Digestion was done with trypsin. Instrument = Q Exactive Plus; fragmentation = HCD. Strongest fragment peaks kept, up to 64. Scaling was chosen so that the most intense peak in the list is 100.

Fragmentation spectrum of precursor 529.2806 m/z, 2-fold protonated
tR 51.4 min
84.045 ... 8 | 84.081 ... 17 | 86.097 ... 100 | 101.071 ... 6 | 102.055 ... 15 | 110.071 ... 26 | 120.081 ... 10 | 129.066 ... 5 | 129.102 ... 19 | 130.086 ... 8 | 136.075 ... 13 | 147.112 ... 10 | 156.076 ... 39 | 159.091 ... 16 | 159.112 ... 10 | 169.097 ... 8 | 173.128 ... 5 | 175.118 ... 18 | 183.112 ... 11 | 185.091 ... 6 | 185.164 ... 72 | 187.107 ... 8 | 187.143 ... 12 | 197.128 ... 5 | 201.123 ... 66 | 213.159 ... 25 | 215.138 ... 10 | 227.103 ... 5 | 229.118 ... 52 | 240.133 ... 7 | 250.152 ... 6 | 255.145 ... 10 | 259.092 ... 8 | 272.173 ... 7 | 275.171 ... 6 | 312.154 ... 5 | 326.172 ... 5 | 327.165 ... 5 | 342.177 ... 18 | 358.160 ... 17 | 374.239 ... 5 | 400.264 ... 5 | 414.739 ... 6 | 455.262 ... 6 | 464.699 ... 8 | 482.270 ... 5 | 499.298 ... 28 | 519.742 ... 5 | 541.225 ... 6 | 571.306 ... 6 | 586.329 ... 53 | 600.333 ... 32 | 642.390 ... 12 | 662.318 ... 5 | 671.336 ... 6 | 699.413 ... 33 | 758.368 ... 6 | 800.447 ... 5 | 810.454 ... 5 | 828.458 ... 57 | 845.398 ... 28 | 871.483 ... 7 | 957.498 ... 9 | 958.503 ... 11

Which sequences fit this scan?
VLSSSEISVH - high, 99%

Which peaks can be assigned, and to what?
156.076 -> y1 | 255.145 -> y2 | 342.177 -> y3 | 455.262 -> y4 | 671.336 -> y6 | 758.368 -> y7 | 845.398 -> y8 | 213.159 -> b2 | 327.165 -> y6-18^2 | 185.164 -> a2 | 84.045 -> Imm-E-18 | 86.097 -> Imm-L/I | 102.055 -> Imm-E | 110.071 -> Imm-H